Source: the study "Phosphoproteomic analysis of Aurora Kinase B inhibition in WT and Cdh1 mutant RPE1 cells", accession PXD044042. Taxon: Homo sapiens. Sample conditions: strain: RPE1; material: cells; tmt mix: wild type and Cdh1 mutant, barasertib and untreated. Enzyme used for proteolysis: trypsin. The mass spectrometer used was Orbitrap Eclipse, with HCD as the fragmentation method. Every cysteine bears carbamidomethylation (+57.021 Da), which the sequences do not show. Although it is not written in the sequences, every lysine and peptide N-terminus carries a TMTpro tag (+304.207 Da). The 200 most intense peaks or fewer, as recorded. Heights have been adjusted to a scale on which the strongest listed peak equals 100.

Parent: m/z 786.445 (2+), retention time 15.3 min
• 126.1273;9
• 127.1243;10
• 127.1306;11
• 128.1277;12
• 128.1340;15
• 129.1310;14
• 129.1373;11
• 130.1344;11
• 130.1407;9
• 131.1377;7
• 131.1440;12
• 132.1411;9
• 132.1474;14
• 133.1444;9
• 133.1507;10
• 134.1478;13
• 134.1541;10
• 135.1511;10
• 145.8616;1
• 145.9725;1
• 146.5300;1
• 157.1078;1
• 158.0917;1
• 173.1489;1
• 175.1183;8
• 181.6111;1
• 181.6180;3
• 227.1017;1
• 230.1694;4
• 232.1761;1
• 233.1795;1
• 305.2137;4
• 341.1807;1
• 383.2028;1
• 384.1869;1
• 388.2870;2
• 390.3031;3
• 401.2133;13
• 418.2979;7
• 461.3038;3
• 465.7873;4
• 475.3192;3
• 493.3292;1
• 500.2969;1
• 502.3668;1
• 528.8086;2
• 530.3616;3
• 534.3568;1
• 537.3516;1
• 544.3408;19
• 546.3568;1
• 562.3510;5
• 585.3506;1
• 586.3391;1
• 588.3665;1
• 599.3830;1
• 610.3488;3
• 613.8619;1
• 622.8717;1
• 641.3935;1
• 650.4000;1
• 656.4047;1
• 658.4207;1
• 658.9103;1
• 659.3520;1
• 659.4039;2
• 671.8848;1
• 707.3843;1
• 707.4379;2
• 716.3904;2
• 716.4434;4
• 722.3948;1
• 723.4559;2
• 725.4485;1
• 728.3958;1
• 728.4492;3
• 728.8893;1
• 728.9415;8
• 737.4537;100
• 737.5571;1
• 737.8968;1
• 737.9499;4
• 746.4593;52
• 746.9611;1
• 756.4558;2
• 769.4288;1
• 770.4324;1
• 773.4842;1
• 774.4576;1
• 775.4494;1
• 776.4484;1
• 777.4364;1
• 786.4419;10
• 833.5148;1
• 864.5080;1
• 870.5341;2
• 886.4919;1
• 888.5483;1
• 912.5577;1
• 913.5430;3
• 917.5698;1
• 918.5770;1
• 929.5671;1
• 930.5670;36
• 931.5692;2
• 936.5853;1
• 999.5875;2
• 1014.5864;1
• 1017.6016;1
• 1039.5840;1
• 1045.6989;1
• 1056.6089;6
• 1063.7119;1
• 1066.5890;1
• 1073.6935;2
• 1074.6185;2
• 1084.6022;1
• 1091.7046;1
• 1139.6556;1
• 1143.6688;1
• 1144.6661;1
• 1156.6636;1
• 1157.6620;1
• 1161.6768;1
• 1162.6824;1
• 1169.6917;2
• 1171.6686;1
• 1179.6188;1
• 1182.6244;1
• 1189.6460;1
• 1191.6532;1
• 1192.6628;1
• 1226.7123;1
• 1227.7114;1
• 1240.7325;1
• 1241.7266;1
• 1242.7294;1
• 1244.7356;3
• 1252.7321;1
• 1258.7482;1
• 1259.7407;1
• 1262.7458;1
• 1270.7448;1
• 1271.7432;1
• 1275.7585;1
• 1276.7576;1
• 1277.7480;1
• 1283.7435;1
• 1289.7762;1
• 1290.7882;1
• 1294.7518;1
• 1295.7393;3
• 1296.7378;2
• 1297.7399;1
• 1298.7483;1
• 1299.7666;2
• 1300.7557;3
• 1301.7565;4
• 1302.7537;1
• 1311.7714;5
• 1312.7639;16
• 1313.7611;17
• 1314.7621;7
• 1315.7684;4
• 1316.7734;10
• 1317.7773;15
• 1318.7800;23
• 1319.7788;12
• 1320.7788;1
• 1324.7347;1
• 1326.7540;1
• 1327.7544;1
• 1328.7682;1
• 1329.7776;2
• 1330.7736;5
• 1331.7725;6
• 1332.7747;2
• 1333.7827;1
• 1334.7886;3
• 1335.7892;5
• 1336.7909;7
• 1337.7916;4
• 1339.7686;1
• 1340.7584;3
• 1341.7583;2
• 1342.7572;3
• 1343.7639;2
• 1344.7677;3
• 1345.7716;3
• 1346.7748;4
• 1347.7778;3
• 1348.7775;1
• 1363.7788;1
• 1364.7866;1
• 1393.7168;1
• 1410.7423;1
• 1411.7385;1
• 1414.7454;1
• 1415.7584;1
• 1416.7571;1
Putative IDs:
1. LGS[Phospho]PKPER (confidence 0.99)
Chemical formula: C54[13C]14H117N14[15N]4O21P | Bond coverage: 6 of 7 | Order taken from the database: P6-E7
Explained peaks: 737.4537 [parent-H3PO4++] | 930.5670 [y5] | 544.3408 [b3-H3PO4] | 128.1340 [reporter ion] | 132.1474 [reporter ion] | 129.1310 [reporter ion] | 134.1478 [reporter ion] | 401.2133 [y3] | 128.1277 [reporter ion] | 131.1440 [reporter ion] | 129.1373 [reporter ion] | 127.1306 [reporter ion] | 130.1344 [reporter ion] | 135.1511 [reporter ion] | 786.4419 [parent++] | 133.1507 [reporter ion] | 134.1541 [reporter ion] | 127.1243 [reporter ion] | 132.1411 [reporter ion] | 133.1444 [reporter ion] | 130.1407 [reporter ion] | 126.1273 [reporter ion] | 175.1183 [y1] | 418.2979 [b1] | 131.1377 [reporter ion] | 1056.6089 [y7-H3PO4] | 737.9499 [parent-H3PO4++ isotope] | 305.2137 [tag ion] | 465.7873 [y5++] | 913.5430 [y5-NH3] | 390.3031 [a1] | 475.3192 [b2] | 530.3616 [int PK] | 999.5875 [y6-H3PO4] | 1073.6935 [b5-H3PO4] | 659.4039 [int KPE] | 931.5692 [y5 isotope] | 528.8086 [y7-H3PO4++] | 756.4558 [int PKPE] | 912.5577 [y5-H2O] | 384.1869 [y3-NH3] | 537.3516 [b5-H3PO4++] | 641.3935 [b4-H3PO4] | 1171.6686 [b5] | 383.2028 [y3-H2O] | 1143.6688 [a5] | 777.4364 [parent-H2O++] | 586.3391 [b5++] | 650.4000 [b7-H3PO4++] | 227.1017 [int PE] | 1144.6661 [a5 isotope] | 833.5148 [y4] | 500.2969 [y6-H3PO4++] | 502.3668 [int PK-CO] | 158.0917 [y1-NH3] | 157.1078 [y1-H2O]